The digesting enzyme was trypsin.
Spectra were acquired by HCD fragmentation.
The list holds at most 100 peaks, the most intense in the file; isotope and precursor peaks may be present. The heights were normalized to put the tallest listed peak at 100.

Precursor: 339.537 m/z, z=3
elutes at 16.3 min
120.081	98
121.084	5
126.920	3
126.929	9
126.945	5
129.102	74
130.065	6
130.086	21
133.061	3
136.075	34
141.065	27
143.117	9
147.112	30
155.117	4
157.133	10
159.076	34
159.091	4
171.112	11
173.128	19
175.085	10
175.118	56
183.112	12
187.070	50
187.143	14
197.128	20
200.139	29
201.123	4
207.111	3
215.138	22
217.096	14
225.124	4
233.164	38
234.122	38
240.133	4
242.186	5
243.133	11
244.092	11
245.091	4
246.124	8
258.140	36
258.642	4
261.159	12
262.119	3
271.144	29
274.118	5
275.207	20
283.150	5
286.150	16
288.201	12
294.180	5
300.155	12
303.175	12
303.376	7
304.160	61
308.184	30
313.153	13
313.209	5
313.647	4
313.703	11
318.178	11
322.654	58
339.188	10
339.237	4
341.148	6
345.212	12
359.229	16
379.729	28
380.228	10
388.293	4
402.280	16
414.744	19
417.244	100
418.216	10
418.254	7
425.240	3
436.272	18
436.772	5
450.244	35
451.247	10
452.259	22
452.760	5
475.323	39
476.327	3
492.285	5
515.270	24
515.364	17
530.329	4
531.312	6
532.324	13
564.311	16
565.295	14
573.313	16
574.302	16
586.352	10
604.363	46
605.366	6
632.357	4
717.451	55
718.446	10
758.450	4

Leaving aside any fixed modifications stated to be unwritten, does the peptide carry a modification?
The answer is no.

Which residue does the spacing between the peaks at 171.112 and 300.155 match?
The distance between the peaks is 129.043, which fits the residue mass of glutamate (E), 129.043.

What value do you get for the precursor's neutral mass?
Taking the proton mass 1.00728 off the m/z and then multiplying by 3 gives 1015.589 Da.

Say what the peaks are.
m/z 147.112: y(1) +K
m/z 275.207: y(2) +K
m/z 388.293: y(3) +L
m/z 475.323: y(4) +S
m/z 604.363: y(5) +E
m/z 717.451: y(6) +L
m/z 359.229: y(6)^2
m/z 452.259: y(8)^2 +GE
m/z 171.112: b(2) +LG
m/z 300.155: b(3) +E
m/z 129.102: y(1)-H2O
m/z 130.086: y(1)-NH3
m/z 586.352: y(5)-H2O
m/z 414.744: y(7)-H2O^2
m/z 143.117: a(2)
m/z 452.760: y(8)^2 isotope
m/z 476.327: y(4) isotope
m/z 605.366: y(5) isotope

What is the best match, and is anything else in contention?
LGELESLKK (0.99)

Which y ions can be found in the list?
y1, y2, y3, y4, y5, y6 and y8.

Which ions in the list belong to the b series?
b2 and b3.

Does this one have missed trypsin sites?
1 altogether: after K8.

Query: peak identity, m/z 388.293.
m/z 388.293 is due to y(3), that is, the last 3 residues (LKK), charge 1+.